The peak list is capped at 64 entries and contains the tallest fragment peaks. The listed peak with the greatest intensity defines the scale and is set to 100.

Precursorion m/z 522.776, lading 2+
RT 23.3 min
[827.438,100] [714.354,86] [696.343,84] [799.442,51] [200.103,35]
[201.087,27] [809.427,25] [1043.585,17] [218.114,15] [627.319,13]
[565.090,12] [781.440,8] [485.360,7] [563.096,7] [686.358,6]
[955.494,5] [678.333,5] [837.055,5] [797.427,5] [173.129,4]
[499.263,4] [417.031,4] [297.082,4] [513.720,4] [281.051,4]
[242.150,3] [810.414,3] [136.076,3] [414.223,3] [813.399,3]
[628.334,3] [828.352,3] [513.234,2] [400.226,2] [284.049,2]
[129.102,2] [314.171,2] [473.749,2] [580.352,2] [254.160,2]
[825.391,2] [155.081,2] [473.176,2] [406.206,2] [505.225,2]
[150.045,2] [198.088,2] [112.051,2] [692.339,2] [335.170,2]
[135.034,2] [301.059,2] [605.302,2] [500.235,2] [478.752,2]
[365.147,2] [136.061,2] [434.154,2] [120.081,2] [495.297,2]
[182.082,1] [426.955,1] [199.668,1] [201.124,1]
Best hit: RPSGTQSIQA (99%)
Modified residues: none; Formula: C42H73N15O16; Matched intensity: 76%; Cleavages seen: 6 of 9; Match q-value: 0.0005; Source protein: Glutamine and serine-rich protein 1 (QSER1, Q2KHR3); Position in protein: 194-203; Species: Homo sapiens; Measured neutral mass: 1043.537 Da
Ion assignments: internal-SI-CO (173.13), y2-H2O (200.10), y2-NH3 (201.09), internal-SI (201.12), y2 (218.11), internal-IQ (242.15), b2 (254.16), y3-NH3 (314.17), b8²⁺ (414.22), b5 (499.26), b6 (627.32), a7 (686.36), b7-H2O (696.34), b7 (714.35), a8 (799.44), b8-H2O (809.43), b8-NH3 (810.41), b8 (827.44), b9 (955.49)

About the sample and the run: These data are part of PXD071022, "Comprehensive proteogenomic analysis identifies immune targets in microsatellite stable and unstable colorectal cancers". Sampled organism(s): Homo sapiens. There was no protease digestion in this experiment. Instrument of acquisition: Orbitrap Ascend.